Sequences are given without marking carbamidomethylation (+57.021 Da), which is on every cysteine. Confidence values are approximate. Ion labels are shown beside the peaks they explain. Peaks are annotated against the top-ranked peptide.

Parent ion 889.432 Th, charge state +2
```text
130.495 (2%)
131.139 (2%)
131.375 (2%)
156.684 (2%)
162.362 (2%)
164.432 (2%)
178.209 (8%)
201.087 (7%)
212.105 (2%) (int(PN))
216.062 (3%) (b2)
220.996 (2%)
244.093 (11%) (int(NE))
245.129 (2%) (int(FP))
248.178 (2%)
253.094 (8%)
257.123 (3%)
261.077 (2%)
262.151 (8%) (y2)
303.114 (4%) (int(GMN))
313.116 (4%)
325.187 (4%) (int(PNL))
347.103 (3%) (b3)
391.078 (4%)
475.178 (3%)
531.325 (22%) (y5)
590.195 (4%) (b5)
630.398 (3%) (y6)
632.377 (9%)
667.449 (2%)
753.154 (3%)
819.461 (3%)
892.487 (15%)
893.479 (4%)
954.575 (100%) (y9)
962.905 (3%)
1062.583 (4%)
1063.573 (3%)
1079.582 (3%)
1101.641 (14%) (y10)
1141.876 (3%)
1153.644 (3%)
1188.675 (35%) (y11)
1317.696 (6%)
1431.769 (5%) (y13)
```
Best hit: [Carbamyl]-DGMNESFPNLVGLVSR
Confidence in the match: strong
Elemental formula: C75H120N22O26S
Share of listed intensity explained: 66%
Organism: Trichoplusia ni
Residues the ladder does not order: D1-G2, N4-E5, P8-L10, G12-V14, S15-R16

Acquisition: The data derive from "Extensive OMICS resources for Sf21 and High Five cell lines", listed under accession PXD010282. Species listed for the study: Spodoptera frugiperda and Trichoplusia ni. For digestion, trypsin was used. Where isotope peaks gave a fragment's charge, it was converted to its singly charged m/z.